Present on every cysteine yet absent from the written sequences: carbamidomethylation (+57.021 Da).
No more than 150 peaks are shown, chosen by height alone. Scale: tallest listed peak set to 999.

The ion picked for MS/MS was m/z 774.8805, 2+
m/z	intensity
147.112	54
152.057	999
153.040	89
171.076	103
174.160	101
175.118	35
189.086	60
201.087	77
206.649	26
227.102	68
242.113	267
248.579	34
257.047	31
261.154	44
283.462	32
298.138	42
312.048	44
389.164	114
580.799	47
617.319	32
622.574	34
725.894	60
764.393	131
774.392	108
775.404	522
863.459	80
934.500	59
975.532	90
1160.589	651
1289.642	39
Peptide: STAEPEAVFAGEVNK
Probability correct: 0.99
Calculated monoisotopic mass: 1547.7468 Da
Precursor mass error: -0.2 ppm
Explained intensity: 46%
Cleavages seen: 9 of 14
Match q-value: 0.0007
From protein: rRNA 2'-O-methyltransferase fibrillarin (fib-1, Q22053)
Location: 302-316
Species: Caenorhabditis elegans
Measured neutral mass: 1547.746 Da
Peptide ends: one end was not made by the enzyme
Matched peaks: 147.112 -> y1 | 171.076 -> b2-H2O | 189.086 -> b2 | 201.087 -> int. AE | 227.102 -> int. EP | 242.113 -> b3-H2O | 261.154 -> y2 | 298.138 -> int. AEP | 389.164 -> b4 | 580.799 -> y11++ | 617.319 -> y6 | 764.393 -> y7 | 863.459 -> y8 | 934.500 -> y9 | 1160.589 -> y11 | 1289.642 -> y12

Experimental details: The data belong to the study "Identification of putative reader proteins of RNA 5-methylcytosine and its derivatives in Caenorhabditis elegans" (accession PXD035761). Species of origin: Caenorhabditis elegans. The sample: material: whole worm lysate, RNA bait pulldown; time: gravid adult; medium: NGM plates with E. coli HB101. The sample was digested using trypsin. Mass spectrometer used: Q Exactive. Fragment peaks have been charge-reduced to 1+ wherever their charge could be determined.